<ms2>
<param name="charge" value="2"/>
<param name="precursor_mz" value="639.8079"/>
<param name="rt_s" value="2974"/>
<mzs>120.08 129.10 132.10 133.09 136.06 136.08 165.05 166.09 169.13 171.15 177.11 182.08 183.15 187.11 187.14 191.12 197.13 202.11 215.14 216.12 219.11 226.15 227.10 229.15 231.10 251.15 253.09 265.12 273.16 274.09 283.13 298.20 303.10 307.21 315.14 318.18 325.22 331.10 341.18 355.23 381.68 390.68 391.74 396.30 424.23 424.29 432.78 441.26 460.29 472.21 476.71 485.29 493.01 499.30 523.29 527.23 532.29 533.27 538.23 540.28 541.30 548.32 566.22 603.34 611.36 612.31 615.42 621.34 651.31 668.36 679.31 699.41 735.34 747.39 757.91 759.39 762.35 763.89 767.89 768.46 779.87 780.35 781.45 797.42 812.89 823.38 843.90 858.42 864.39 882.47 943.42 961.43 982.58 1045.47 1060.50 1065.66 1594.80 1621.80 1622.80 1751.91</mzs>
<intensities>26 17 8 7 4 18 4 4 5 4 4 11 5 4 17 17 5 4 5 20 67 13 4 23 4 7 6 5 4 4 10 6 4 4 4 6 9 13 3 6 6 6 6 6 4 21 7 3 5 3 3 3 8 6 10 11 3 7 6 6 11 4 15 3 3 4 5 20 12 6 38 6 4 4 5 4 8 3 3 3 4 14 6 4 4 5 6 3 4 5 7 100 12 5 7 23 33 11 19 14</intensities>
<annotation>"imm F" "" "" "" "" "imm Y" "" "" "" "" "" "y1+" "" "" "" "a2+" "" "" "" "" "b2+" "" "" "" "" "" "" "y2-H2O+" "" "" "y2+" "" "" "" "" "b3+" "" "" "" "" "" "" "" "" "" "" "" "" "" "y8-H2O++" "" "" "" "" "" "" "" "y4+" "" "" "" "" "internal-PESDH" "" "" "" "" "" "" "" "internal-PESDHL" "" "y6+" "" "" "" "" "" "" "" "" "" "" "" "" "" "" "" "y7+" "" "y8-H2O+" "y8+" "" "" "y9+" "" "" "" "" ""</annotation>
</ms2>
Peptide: FAVPESDHLTY
Estimated probability: 99%
Modifications: none
Chemical formula: C59H83N13O19
Theoretical neutral mass: 1277.5928 Da
Share of listed intensity explained: 36%
Bonds covered: 7 of 10
Taxon: Homo sapiens
Observed mass: 1277.601 Da

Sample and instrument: The sample is from Homo sapiens. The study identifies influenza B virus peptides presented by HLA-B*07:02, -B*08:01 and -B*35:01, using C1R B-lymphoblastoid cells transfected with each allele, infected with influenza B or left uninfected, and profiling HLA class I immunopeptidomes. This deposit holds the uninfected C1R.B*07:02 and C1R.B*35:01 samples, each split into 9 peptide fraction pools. Conditions of this sample: strain: C1R.B*35:01; material: B-lymphoblastoid cells; genotype: transfected with HLA-B*35:01; treatment: uninfected; extract: HLA class I peptides immunopurified with W6/32 antibody; fraction: pool 9. Enzyme field: none; sample not digested. Note that the instrument was Q Exactive.